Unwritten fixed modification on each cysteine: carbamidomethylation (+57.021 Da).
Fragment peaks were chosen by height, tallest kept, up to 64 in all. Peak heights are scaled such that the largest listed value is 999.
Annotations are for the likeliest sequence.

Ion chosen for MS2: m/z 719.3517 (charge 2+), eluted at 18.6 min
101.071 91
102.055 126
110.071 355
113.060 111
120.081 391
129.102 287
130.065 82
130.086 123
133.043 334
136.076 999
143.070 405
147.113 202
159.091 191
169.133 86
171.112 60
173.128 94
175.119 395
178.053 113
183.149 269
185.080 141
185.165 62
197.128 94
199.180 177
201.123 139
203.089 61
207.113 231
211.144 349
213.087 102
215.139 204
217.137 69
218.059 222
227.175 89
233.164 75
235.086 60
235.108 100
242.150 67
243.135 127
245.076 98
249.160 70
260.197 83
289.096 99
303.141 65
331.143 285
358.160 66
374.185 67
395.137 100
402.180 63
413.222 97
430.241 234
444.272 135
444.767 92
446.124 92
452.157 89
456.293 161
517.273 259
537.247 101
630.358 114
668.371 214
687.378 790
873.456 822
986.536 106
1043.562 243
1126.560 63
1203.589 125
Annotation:
175.119 → y1
430.241 → y4
517.273 → y5
630.358 → y6
687.378 → y7
873.456 → y8
986.536 → y9
1043.562 → y10
1203.589 → y11
235.108 → b2
395.137 → b3
452.157 → b4
207.113 → a2
171.112 → internal GL
173.128 → internal LS-CO
201.123 → internal LS
218.059 → internal CG
289.096 → internal ACG
331.143 → internal CGL
402.180 → internal ACGL
133.043 → imm C(cam)
136.076 → imm Y
159.091 → imm W
Candidate: YACGLWGLSPASR 99%
Chemical formula: C64H96N18O18S
Monoisotopic mass: 1436.6871 Da
Bonds covered: 9 of 12
Taxon: Homo sapiens

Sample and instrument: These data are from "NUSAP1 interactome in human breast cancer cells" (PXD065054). The biological material was derived from Homo sapiens. The protein sample was treated with trypsin for digestion. For these measurements the instrument was Q Exactive HF and fragmentation was done by HCD.